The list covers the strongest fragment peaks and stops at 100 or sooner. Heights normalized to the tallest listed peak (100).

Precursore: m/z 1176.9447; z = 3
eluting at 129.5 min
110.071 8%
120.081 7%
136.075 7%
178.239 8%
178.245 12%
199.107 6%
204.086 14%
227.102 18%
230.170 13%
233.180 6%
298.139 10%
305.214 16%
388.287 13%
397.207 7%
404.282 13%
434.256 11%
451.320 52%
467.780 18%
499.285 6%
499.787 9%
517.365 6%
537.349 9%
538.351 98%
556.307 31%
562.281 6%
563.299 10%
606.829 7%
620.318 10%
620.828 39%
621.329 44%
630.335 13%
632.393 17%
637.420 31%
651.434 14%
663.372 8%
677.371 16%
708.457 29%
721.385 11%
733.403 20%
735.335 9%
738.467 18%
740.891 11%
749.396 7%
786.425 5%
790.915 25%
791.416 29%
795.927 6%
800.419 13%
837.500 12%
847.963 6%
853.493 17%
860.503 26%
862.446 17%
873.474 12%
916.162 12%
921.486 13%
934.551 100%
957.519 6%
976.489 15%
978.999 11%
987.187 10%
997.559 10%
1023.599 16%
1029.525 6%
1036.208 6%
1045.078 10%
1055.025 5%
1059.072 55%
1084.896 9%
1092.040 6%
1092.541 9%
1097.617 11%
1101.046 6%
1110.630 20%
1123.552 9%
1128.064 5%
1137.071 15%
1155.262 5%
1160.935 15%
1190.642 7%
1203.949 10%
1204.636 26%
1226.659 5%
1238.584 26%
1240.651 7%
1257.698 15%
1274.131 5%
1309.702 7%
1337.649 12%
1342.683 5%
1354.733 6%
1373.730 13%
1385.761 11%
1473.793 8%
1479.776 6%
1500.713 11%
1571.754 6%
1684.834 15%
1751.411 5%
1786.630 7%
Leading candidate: (tmtpro)-VLDLDHNEISGTIEDTSGAFSGLDSLSK(tmtpro)
P(correct): 0.99
Elemental formula: C140[13C]14H248N34[15N]4O55; Calculated mass: 3527.8128 Da; Share of listed intensity explained: 40%; Backbone bonds with an ion: 19 of 27; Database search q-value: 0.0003; Source protein: Leucine-rich repeats and immunoglobulin-like domains protein 1 (LRIG1, Q96JA1); Residues: 359-386; Taxon: Homo sapiens; Neutral mass: 3527.812 Da; Order not shown by the fragments: L4-D5, S10-G11, T12-S17, G22-L23
Fragment matches: {"imm H": 110.071, "imm F": 120.081, "tag ion": 305.214, "b1": 404.282, "y1": 451.320, "b6^2": 499.285, "b2": 517.365, "y2": 538.351, "b7^2": 556.307, "b8^2": 620.828, "b8^2 M+1": 621.329, "b3": 632.393, "y3": 651.434, "b9^2": 677.371, "y4": 738.467, "b11^2": 749.396, "b12-H2O^2": 790.915, "b12-H2O^2 M+1": 791.416, "y5": 853.493, "b5": 860.503, "b6": 997.559, "y7": 1023.599, "b18-H2O^2": 1092.040, "b18-NH3^2": 1092.541, "b18^2": 1101.046, "y8": 1110.630, "b8": 1240.651, "y9": 1257.698, "y11": 1385.761, "b11-H2O": 1479.776}

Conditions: Species: Homo sapiens. Sample conditions: strain: GSC456; material: glioblastoma stem cells; health: glioblastoma; fraction: 04. Digestion protease: trypsin. Precursors were fragmented using HCD; instrument: Orbitrap Fusion Lumos.